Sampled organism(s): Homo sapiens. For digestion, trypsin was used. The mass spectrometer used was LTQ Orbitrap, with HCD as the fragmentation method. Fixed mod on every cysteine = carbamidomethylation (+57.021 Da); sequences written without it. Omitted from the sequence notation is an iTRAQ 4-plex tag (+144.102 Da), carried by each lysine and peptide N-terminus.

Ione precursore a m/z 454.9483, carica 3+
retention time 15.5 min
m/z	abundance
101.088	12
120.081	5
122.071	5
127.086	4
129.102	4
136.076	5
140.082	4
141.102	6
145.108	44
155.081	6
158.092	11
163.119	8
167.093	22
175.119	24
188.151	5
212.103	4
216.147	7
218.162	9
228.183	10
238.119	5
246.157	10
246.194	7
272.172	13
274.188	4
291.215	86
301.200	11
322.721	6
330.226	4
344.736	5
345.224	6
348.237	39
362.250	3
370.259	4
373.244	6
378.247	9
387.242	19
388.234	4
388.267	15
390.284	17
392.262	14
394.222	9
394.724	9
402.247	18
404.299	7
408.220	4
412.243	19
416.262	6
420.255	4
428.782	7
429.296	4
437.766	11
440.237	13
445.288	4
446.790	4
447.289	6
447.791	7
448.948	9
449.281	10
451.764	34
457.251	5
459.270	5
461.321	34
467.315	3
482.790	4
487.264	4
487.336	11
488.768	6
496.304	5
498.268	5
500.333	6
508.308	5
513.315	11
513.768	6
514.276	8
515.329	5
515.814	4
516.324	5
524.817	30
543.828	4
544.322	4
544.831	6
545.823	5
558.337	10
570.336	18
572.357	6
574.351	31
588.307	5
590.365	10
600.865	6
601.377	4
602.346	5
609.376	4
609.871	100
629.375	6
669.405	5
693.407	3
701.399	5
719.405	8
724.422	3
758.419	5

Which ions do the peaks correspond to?
m/z 291.22: y1 +K
m/z 348.24: y2 +G
m/z 461.32: y3 +L
m/z 590.37: y4 +E
m/z 719.41: y5 +E
m/z 496.30: y6^2 +K
m/z 524.82: y7^2 +G
m/z 574.35: y8^2 +V
m/z 216.15: b1 +A
m/z 322.72: b4^2 +VGK
m/z 387.24: b5^2 +E
m/z 451.76: b6^2 +E
m/z 508.31: b7^2 +L
m/z 274.19: y1-NH3
m/z 330.23: y2-H2O
m/z 572.36: y4-H2O
m/z 701.40: y5-H2O
m/z 515.81: y7-H2O^2
m/z 188.15: a1
m/z 448.95: precursor-H2O^3
m/z 429.30: int. VGK
m/z 459.27: int. GKE
m/z 558.34: int. VGKE
m/z 145.11: cleaved tag
m/z 449.28: precursor-H2O^3 M+1

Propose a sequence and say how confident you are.
AVGKEELGK, 0.99

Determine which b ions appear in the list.
b1, b4, b5, b6 and b7.